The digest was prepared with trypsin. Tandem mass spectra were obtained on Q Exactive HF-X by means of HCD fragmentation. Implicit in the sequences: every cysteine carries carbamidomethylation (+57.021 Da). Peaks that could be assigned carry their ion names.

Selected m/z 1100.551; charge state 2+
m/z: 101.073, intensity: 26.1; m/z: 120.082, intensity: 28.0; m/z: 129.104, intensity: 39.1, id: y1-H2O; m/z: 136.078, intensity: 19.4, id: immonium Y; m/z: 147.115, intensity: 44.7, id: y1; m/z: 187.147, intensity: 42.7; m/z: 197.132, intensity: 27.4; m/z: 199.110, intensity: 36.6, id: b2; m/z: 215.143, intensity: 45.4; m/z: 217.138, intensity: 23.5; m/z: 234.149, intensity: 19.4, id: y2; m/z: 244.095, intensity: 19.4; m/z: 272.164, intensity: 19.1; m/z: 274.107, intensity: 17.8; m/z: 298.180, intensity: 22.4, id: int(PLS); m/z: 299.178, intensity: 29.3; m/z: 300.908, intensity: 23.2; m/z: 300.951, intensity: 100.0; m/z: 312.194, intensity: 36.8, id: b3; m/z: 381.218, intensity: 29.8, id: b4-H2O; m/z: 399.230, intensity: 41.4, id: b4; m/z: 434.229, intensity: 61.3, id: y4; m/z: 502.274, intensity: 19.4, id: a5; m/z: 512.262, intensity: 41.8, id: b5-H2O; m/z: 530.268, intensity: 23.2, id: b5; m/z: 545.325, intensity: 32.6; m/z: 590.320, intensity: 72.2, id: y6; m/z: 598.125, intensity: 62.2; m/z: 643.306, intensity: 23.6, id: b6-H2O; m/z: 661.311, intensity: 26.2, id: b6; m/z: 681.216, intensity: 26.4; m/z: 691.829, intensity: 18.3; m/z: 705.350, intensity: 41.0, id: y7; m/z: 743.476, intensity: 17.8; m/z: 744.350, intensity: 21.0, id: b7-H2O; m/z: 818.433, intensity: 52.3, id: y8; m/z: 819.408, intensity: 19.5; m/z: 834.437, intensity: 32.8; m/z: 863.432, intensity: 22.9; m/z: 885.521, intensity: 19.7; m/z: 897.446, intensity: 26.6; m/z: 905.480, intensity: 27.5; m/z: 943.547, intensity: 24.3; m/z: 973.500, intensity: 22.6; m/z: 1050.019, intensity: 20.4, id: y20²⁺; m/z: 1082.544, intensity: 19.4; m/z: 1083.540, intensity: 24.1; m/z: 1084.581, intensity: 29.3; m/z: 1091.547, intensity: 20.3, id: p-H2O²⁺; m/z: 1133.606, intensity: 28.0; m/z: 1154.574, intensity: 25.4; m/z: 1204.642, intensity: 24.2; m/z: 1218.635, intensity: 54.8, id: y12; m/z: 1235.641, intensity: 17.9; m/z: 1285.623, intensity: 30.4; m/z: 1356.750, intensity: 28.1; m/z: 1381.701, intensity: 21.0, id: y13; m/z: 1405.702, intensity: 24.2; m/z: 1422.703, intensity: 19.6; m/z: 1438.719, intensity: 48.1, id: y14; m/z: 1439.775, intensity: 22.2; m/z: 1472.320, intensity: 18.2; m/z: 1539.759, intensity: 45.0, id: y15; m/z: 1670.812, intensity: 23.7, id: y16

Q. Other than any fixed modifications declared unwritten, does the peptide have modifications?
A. Negative.

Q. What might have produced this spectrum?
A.
1. TPLSMMTGYSEAIIDGVAESK: confident

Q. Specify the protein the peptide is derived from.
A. histidine kinase (CNY62_09750, A0A1D2KP12, Brochothrix thermosphacta), residues 377 to 397 (not unique: other genes encoding it, 1).